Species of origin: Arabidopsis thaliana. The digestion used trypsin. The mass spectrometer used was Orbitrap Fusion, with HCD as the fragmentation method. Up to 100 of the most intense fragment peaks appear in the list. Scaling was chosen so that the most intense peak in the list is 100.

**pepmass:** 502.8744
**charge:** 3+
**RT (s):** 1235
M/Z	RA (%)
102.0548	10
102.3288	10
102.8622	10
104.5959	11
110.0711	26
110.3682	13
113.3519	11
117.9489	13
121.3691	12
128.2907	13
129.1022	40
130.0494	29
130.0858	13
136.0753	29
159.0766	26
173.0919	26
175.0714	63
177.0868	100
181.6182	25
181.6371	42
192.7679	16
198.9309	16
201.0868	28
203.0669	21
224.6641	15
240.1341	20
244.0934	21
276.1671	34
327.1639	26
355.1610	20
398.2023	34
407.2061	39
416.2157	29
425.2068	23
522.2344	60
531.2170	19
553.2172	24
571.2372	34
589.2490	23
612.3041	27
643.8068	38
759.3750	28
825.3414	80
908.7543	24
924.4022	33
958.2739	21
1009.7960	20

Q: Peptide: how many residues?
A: It has 13 residues.

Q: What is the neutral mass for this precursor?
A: Applying (m/z − 1.00728) × 3 yields 1505.601 Da.

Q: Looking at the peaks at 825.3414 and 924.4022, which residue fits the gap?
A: The two peaks differ by 99.0608; this matches valine (V), residue mass 99.0684.

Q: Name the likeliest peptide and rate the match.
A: DSQDHVSSEDMTR
Reliability: 99%

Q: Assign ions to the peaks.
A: 825.3414 y7; 175.0714 a2; 522.2344 y4; 407.2061 y3; 276.1671 y2; 924.4022 y8; 110.0711 immonium H; 203.0669 b2; 102.0548 immonium E

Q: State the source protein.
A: Probable ADP-ribosylation factor GTPase-activating protein AGD14 (AGD14, Q8RXE7), residues 134 to 146 (not unique: other genes encoding it, 2).

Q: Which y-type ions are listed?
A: y2, y3, y4, y7 and y8.

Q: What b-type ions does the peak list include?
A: b2.